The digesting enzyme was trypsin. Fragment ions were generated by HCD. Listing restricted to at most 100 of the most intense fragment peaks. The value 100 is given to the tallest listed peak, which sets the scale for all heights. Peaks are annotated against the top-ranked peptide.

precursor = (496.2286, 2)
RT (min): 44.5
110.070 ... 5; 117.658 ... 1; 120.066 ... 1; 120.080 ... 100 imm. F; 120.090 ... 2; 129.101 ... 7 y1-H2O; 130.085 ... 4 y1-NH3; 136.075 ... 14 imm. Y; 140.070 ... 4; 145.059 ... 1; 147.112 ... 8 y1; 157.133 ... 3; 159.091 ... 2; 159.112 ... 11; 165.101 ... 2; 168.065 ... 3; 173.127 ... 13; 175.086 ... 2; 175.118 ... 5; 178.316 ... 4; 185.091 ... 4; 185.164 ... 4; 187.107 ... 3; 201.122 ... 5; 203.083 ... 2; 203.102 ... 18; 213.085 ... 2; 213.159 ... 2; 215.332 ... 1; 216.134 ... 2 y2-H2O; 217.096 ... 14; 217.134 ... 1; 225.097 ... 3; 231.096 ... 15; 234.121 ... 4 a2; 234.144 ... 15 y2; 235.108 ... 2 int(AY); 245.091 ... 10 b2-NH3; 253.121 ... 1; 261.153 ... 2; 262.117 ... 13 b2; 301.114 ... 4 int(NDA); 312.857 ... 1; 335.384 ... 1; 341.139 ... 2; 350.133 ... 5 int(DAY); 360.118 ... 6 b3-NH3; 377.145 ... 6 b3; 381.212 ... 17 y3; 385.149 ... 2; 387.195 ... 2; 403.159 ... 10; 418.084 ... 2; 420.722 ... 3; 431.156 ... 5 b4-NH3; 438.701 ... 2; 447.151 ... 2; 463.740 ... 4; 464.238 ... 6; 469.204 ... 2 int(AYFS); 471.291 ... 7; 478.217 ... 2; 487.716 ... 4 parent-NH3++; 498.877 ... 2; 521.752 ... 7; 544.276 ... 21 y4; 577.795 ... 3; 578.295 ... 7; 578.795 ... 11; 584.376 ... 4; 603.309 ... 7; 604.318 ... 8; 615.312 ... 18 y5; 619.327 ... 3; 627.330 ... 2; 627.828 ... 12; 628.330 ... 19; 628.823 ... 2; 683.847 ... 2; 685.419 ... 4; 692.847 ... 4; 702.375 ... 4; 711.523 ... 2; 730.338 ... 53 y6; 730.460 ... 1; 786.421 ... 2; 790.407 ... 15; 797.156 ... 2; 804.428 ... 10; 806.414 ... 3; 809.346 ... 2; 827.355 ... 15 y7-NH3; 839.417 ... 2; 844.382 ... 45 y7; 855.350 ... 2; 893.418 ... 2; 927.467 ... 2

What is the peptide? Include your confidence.
FNDAYFSK
Confidence in the match: very strong, 99%
Other candidates: none

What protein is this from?
60S ribosomal protein L6 (Rt10032_c14g5295, A0A511KLN4, Rhodotorula toruloides), residues 185 to 192 (other genes whose proteins hold it: 3).

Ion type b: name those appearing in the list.
b2 and b3.